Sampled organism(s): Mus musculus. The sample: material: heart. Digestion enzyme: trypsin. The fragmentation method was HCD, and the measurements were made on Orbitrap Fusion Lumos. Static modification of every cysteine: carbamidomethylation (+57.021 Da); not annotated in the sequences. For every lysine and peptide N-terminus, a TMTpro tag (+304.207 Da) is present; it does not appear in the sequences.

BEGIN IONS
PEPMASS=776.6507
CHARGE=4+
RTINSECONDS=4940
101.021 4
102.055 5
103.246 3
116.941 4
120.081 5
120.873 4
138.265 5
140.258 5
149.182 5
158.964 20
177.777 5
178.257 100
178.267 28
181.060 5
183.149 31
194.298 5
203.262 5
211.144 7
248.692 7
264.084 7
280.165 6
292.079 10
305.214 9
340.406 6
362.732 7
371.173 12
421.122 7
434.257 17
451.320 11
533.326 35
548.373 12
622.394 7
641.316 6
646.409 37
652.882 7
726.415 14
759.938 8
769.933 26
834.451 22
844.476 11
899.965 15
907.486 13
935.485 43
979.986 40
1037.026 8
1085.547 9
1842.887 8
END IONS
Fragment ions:
m/z 935.485: b5
m/z 979.986: y13(2+)
m/z 646.409: b3
m/z 533.326: b2
m/z 183.149: internal PI-28
m/z 769.933: y10(2+)
m/z 834.451: y11(2+)
m/z 434.257: b1
m/z 899.965: y12(2+)
m/z 726.415: y9(2+)
m/z 907.486: a5
m/z 371.173: internal CPI
m/z 548.373: y2
m/z 451.320: y1
m/z 292.079: internal CM
m/z 305.214: tag ion
m/z 211.144: internal PI
m/z 652.882: y8(2+)
m/z 421.122: internal CME
m/z 264.084: internal CM-28
m/z 102.055: imm E
m/z 120.081: imm F
Top hit: EVLECPICMESFTEEQLRPK - 0.99
Elemental formula: C122[13C]14H221N29[15N]4O42S3
Cleavages seen: 12 of 19